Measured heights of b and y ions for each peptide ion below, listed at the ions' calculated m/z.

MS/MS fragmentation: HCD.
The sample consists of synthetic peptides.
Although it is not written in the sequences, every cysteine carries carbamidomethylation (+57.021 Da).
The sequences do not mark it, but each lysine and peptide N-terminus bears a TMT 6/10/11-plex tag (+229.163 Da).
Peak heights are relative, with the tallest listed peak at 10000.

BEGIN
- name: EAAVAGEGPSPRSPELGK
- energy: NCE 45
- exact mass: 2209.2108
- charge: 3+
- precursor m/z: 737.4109
Mass, RelativeIntensity, annotation
359.213, 6699, b1
376.276, 1700, y1
386.742, 200, y5^2
430.250, 6401, b2
433.297, 3601, y2
501.287, 10000, b3
546.381, 2900, y3
556.835, 500, y8^2
600.355, 6099, b4
648.877, 200, y10^2
671.393, 3301, b5
675.424, 900, y4
676.362, 200, b12^2
677.388, 1600, y11^2
728.414, 2800, b6
770.420, 200, y13^2
772.477, 3799, y5
805.939, 300, y14^2
832.926, 200, b15^2
855.473, 200, y15^2
857.457, 2200, b7
859.509, 1899, y6
890.991, 100, y16^2
914.478, 2000, b8
926.510, 300, y17^2
1011.531, 100, b9
1098.563, 400, b10
1112.662, 200, y8
1195.616, 500, b11
1353.769, 400, y11
1539.833, 200, y13
1610.870, 300, y14
END

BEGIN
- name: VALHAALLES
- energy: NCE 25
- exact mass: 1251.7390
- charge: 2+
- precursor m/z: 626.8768
Mass, RelativeIntensity, annotation
235.092, 600, y2
348.177, 600, y3
361.232, 1899, b5^2
396.750, 9502, b6^2
400.276, 200, b2
453.292, 10000, b7^2
461.261, 400, y4
509.834, 2400, b8^2
513.360, 800, b3
574.355, 1700, b9^2
603.335, 200, y6
650.419, 900, b4
721.456, 600, b5
792.493, 900, b6
905.577, 600, b7
END

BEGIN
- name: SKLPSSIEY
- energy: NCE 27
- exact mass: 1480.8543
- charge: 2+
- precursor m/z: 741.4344
Mass, RelativeIntensity, annotation
182.081, 100, y1
317.202, 100, b1
442.802, 100, b4^2
486.318, 700, b5^2
529.834, 2400, b6^2
586.376, 4399, b7^2
650.897, 10000, b8^2
674.460, 400, b2
695.325, 700, y6
787.544, 1200, b3
808.409, 200, y7
971.629, 300, b5
1058.661, 500, b6
1165.667, 300, y8
1171.745, 500, b7
1300.788, 200, b8
END

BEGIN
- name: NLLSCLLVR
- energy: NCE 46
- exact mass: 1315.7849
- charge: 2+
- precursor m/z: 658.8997
Mass, RelativeIntensity, annotation
175.119, 10000, y1
274.187, 1100, y2
344.213, 6401, b1
387.271, 900, y3
457.297, 6602, b2
500.355, 700, y4
570.381, 4099, b3
657.413, 3601, b4
747.418, 1200, y6
817.444, 3501, b5
860.502, 800, y7
930.528, 1100, b6
973.586, 500, y8
1043.612, 200, b7
END

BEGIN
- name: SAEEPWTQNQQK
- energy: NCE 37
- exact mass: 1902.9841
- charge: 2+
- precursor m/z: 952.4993
Mass, RelativeIntensity, annotation
317.202, 3301, b1
376.276, 4500, y1
388.239, 3000, b2
488.275, 200, y6^2
504.334, 3101, y2
517.282, 8101, b3
629.841, 400, y8^2
632.393, 2000, y3
646.325, 10000, b4
743.377, 1700, b5
746.436, 3000, y4
874.494, 1700, y5
929.457, 1600, b6
975.542, 2500, y6
1030.504, 900, b7
1158.563, 700, b8
1161.621, 700, y7
1258.674, 3799, y8
1272.606, 600, b9
1387.717, 500, y9
1400.664, 400, b10
1516.759, 300, y10
1528.723, 300, b11
1587.797, 200, y11
END

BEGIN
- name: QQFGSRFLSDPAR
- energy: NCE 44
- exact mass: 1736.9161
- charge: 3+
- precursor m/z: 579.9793
Mass, RelativeIntensity, annotation
120.081, 1899, immonium F
175.119, 5298, y1
246.156, 200, y2
343.209, 10000, y3
358.229, 1200, b1
467.259, 600, b6^2
486.287, 1500, b2
540.793, 200, b7^2
545.268, 300, y5
597.335, 200, b8^2
633.356, 500, b3
640.851, 300, b9^2
658.352, 300, y6
690.377, 500, b4
698.365, 2300, b10^2
777.409, 300, b5
805.420, 200, y7
END